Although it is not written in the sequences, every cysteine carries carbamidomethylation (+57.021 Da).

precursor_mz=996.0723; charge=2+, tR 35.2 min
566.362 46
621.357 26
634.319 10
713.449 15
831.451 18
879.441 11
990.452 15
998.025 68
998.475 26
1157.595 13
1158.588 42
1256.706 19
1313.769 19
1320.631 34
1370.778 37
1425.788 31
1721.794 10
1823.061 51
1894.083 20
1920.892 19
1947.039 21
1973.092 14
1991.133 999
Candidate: PAPELLGGPSVFLFPPKPK - 0.90
Elemental formula: C98H151N21O23 | Intensity explained: 78% | Bonds covered: 5 of 18 | Termini: one end was not made by the enzyme | Residues whose order the peaks leave open: P3-L6, G8-F14, P15-K19
Assigned peaks:
m/z 566.362: y_5
m/z 621.357: b_6
m/z 1313.769: y_12
m/z 1370.778: y_13
m/z 1425.788: b_14
m/z 1823.061: y_17
m/z 1894.083: y_18
m/z 1991.133: precursor

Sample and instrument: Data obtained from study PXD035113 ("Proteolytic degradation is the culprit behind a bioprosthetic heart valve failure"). Source organism: Homo sapiens. Cleaved with trypsin. Analysis was carried out on maXis.